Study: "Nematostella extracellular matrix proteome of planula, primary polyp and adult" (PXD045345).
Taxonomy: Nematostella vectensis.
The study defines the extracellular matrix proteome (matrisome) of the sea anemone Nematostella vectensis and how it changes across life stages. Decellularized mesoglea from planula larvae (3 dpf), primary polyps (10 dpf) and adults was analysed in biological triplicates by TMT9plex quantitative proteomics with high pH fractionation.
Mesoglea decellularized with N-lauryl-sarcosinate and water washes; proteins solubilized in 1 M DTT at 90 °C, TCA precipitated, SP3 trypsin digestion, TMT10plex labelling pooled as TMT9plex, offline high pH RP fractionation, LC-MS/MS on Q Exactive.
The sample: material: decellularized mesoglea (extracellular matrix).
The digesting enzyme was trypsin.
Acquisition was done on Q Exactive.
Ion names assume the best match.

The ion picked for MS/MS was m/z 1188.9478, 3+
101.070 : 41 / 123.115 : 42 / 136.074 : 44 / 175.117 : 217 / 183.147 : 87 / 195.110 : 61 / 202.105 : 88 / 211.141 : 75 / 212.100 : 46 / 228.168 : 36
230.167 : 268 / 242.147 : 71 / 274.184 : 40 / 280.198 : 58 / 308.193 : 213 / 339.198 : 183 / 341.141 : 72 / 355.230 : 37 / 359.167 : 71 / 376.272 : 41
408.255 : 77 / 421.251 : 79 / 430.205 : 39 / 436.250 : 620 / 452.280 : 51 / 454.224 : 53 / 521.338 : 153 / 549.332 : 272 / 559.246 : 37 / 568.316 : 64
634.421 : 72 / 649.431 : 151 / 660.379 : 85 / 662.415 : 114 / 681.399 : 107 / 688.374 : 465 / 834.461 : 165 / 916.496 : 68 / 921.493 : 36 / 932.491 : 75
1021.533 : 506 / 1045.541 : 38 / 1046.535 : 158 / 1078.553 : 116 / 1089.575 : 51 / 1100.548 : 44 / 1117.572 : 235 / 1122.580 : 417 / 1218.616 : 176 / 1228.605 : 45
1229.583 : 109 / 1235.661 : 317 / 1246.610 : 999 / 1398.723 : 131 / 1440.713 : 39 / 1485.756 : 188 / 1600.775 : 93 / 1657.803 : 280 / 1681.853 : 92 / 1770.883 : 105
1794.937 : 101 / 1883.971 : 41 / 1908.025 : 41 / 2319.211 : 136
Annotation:
1246.610: b9
436.250: PPLQ internal
1021.533: y8
688.374: b4
1122.580: y9
1235.661: y10
1657.803: y14
549.332: PPLQL internal
230.167: tag ion
1117.572: b8
175.117: y1
308.193: PPL internal
1485.756: y12
339.198: PLQ internal
1218.616: a9
1046.535: b7
2319.211: y20
1398.723: y11
662.415: PPLQLL internal
1229.583: b9-NH3
681.399: y5
1770.883: y15
1794.937: b14
1600.775: y13
1681.853: b13
183.147: PL-CO internal
660.379: a4
421.251: y3
932.491: b6
211.141: PL internal
341.141: PNE internal
242.147: LQ internal
359.167: PFN internal
568.316: y4
195.110: PP internal
454.224: PNEL internal
1089.575: a8
452.280: PLQL internal
212.100: PN internal
1228.605: b9-H2O
1100.548: b8-NH3
136.074: imm Y
1883.971: y16
101.070: imm Q
1908.025: b15
274.184: y2
430.205: PFNA internal
1440.713: b11
559.246: PFNAE internal
355.230: LQL internal
Best hit: NSEK[+229.1629]PFNAEPPLQLLGDSYITPNELFFVR, firm, 99%
Modifications: a TMT 6/10/11-plex tag on K4
Elemental formula: C162[13C]4H251N38[15N]O48
Theoretical neutral mass: 3563.8503 Da
Bonds covered: 20 of 28
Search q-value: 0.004
Protein: sulfite oxidase (NEMVEDRAFT_v1g228729, A7RTU7)
Position in protein: 107-135
Taxon: Nematostella vectensis
Order not shown by the fragments: N1-K4, P5-F6, L12-Q13, P22-E24